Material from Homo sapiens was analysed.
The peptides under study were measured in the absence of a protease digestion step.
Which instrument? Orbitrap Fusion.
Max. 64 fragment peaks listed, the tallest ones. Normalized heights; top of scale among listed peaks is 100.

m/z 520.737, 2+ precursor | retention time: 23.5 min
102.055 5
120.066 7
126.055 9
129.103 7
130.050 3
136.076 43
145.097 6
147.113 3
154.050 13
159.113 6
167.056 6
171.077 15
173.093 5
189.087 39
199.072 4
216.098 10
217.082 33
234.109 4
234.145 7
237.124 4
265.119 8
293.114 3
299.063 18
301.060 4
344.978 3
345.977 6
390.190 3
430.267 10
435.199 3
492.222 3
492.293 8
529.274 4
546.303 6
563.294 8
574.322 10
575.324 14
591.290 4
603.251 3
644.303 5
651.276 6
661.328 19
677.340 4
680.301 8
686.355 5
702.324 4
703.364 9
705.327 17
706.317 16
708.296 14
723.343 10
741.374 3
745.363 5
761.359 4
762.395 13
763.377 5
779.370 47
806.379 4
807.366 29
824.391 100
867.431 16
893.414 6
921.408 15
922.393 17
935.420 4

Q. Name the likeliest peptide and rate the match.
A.
1. SEYDRGVNT: 99%

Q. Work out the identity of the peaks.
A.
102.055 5 y1-H2O
120.066 7 y1
126.055 9 none
129.103 7 none
130.050 3 none
136.076 43 immonium Y
145.097 6 none
147.113 3 none
154.050 13 none
159.113 6 none
167.056 6 none
171.077 15 none
173.093 5 none
189.087 39 a2
199.072 4 b2-H2O
216.098 10 y2-H2O
217.082 33 b2
234.109 4 y2
234.145 7 none
237.124 4 none
265.119 8 internal EY-CO
293.114 3 internal EY
299.063 18 none
301.060 4 none
344.978 3 none
345.977 6 none
390.190 3 none
430.267 10 none
435.199 3 internal YDR
492.222 3 internal YDRG
492.293 8 none
529.274 4 y5-NH3
546.303 6 y5
563.294 8 none
574.322 10 none
575.324 14 none
591.290 4 none
603.251 3 none
644.303 5 y6-NH3
651.276 6 b5
661.328 19 y6
677.340 4 none
680.301 8 a6
686.355 5 none
702.324 4 none
703.364 9 none
705.327 17 none
706.317 16 none
708.296 14 b6
723.343 10 none
741.374 3 none
745.363 5 none
761.359 4 none
762.395 13 none
763.377 5 none
779.370 47 a7
806.379 4 y7-H2O
807.366 29 b7
824.391 100 y7
867.431 16 none
893.414 6 a8
921.408 15 b8
922.393 17 none
935.420 4 y8-H2O